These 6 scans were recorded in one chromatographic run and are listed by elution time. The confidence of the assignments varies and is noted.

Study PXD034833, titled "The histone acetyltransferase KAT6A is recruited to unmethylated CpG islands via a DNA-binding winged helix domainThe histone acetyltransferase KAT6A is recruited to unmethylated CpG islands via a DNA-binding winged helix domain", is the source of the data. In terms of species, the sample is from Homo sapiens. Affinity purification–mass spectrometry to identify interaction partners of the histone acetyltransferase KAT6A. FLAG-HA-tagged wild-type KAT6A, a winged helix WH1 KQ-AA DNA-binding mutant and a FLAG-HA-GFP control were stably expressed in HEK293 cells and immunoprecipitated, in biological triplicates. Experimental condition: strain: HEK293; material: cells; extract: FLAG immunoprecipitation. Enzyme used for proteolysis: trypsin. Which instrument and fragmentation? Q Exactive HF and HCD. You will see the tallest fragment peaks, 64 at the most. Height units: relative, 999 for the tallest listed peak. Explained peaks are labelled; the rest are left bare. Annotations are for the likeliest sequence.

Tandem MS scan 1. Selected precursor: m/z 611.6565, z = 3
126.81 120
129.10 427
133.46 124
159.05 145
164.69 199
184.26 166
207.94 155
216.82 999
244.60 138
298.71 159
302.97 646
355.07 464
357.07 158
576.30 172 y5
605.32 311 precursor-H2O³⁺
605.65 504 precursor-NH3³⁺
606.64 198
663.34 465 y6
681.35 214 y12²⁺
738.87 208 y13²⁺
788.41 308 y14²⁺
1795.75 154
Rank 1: QKVDVDLENKSVQSSR with an M+1 precursor
Reliability: probable
Calculated monoisotopic mass: 1830.9436 Da; Intensity explained: 34%

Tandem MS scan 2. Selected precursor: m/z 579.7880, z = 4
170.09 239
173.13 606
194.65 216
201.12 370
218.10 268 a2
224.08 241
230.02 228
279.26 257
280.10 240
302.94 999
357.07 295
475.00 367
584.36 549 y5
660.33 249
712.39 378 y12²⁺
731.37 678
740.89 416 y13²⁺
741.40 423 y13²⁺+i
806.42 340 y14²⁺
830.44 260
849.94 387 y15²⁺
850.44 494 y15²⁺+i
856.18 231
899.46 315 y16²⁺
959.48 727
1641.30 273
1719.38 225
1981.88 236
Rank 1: NMSGQVSMGPAFIHHHPPKSR with an M+1 precursor
Reliability: probable
Calculated monoisotopic mass: 2314.1212 Da; Intensity explained: 34%

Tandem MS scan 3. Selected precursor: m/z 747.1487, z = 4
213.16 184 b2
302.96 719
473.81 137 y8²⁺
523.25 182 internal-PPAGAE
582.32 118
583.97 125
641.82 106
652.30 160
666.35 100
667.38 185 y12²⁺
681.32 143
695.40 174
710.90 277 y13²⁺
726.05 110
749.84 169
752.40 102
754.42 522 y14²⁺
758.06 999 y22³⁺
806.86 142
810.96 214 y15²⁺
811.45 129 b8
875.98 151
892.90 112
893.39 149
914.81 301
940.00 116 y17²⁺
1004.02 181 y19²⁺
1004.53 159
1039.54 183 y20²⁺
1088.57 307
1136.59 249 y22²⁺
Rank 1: VLLN[Deamidated]SSVPPAGAEELSSAMANPPPKRPVR
Reliability: likely
Lower-ranked matches: VLLNSSVPPAGAEELSSAMANPPPKRPVR with an M+1 precursor [unlikely]
The 1 Da shift has two readings: isotope or deamidation.

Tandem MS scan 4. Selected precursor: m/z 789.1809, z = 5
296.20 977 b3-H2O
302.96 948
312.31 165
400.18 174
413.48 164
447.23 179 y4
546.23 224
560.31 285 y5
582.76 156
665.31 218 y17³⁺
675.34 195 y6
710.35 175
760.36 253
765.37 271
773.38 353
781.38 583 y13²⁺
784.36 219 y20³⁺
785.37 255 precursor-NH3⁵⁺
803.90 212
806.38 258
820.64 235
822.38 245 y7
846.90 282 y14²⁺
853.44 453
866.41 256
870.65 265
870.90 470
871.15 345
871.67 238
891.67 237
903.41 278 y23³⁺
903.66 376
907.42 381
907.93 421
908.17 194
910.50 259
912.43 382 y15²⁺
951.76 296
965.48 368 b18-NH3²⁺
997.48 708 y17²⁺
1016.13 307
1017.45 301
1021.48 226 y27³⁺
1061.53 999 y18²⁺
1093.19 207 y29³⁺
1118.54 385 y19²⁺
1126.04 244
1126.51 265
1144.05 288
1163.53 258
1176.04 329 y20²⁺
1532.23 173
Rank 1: VTLFSDSKPLGSEDIDNQGLMMPKEEKQM[Oxidation]DLNTGR with an M+2 precursor
Reliability: possible
Lower-ranked matches: VTLFSDSKPLGSEDIDNQGLMM[Oxidation]PKEEKQMDLNTGR with an M+2 precursor [possible]
The fragments leave the site open.

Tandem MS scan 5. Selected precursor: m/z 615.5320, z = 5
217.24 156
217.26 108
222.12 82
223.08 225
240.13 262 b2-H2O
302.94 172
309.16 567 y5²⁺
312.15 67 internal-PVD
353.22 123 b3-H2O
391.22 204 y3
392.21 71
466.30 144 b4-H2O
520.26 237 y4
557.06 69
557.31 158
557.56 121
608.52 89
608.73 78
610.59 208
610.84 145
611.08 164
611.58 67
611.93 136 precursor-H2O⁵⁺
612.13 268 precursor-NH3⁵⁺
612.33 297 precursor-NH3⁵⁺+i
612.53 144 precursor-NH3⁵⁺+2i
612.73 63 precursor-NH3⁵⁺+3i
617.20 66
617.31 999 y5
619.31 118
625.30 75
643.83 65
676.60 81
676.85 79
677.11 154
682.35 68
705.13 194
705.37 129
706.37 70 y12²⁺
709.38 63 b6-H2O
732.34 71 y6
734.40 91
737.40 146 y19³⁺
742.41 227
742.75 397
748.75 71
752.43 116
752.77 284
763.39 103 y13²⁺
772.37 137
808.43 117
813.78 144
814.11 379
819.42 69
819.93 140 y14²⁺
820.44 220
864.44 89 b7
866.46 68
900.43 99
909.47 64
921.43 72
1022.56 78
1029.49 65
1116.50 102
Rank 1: EKLIQDHMAKLQLNLRPVDVDPECLR
Reliability: probable
Calculated monoisotopic mass: 3072.6212 Da; Mass error: +0.8 ppm; Intensity explained: 42%

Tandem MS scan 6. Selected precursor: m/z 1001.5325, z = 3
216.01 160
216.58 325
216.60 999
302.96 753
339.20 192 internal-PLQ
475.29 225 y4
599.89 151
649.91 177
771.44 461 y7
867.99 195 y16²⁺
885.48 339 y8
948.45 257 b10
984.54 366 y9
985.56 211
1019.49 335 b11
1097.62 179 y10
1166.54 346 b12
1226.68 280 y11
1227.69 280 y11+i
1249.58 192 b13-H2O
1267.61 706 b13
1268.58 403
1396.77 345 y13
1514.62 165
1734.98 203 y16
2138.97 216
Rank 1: DRSSGTASSVAFTPLQGLEIVNPQAAEKK with an M+1 precursor
Reliability: probable
Calculated monoisotopic mass: 3000.5516 Da; Intensity explained: 58%